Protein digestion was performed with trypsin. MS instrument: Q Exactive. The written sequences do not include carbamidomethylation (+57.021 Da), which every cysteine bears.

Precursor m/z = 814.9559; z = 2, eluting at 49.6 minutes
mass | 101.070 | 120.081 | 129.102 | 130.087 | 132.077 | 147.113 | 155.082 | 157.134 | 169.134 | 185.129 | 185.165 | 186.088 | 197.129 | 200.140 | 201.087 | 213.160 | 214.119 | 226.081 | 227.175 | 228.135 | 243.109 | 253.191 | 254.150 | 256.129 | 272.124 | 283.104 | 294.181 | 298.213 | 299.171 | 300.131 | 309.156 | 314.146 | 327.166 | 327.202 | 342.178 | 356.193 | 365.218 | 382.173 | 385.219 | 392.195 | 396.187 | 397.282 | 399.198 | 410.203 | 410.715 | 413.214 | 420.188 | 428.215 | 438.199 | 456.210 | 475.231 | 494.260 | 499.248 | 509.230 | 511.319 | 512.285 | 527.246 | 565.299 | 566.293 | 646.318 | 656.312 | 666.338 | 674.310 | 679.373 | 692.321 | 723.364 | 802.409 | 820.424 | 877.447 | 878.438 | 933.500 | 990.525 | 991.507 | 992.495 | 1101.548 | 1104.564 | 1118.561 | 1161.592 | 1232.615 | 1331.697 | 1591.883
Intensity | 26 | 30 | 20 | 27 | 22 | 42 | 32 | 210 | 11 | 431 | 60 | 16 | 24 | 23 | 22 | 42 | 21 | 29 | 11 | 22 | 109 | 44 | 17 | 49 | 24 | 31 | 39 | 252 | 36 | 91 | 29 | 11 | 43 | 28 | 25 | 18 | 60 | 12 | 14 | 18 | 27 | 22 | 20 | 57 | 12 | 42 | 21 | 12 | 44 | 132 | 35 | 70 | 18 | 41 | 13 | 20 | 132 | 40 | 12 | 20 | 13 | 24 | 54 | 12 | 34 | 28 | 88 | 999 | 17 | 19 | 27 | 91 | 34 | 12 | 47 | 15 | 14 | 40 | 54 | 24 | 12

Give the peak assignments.
147.113 (y1 +K); 294.181 (y2 +F); 365.218 (y3 +A); 494.260 (y4 +E); 565.299 (y5 +A); 666.338 (y6 +T); 723.364 (y7 +G); 820.424 (y8 +P); 410.715 (y8(2+)); 933.500 (y9 +I); 990.525 (y10 +G); 1232.615 (y12 +NQ); 1331.697 (y13 +V); 185.129 (b2 +AI); 298.213 (b3 +I); 397.282 (b4 +V); 511.319 (b5 +N); 129.102 (y1-H2O); 130.087 (y1-NH3); 802.409 (y8-H2O); 1101.548 (y11-NH3); 679.373 (b7-NH3); 157.134 (a2); 155.082 (int(PG)); 185.165 (int(IV-CO)); 186.088 (int(QG)); 201.087 (int(AE)); 213.160 (int(IV)); 214.119 (int(VN)); 227.175 (int(II)); 243.109 (int(NQ)); 256.129 (int(PGT)); 272.124 (int(AEA)); 299.171 (int(QGI)); 300.131 (int(NQG)); 327.166 (int(PGTA)); 327.202 (int(IVN)); 342.178 (int(VNQ)); 399.198 (int(VNQG)); 413.214 (int(NQGI)); 456.210 (int(PGTAE)); 527.246 (int(PGTAEA)); 101.070 (Imm-Q); 120.081 (Imm-F)

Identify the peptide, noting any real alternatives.
AIIVNQGIPGTAEAFK (prob. 99%)

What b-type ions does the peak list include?
b2, b3, b4 and b5.